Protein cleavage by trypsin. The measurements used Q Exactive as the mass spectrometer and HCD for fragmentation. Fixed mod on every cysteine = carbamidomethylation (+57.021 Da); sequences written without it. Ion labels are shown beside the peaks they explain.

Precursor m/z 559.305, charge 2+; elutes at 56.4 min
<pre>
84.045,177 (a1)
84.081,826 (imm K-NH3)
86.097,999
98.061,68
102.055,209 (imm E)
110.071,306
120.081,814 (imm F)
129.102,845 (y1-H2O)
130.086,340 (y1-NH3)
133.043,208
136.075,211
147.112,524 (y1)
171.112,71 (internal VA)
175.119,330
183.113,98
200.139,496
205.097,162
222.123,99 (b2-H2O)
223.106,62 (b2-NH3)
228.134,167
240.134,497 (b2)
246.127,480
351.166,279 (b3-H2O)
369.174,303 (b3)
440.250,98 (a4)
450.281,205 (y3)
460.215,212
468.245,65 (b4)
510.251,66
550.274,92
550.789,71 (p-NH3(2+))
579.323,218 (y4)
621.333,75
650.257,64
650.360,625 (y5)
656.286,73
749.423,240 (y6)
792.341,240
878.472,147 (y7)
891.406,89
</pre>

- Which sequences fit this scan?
  (pyro)-QKEVAEFRK
Reliability: very high

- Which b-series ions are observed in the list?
  b2, b3 and b4.

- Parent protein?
  Citrate synthase (TRIADDRAFT_54073, B3RR13, Trichoplax adhaerens), residues 63 to 71.

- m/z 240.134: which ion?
  The m/z 240.134 peak is b2, meaning the first 2 residues (QK), charge 1+.

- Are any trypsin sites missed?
  Uncut after K2 and R8; total 2.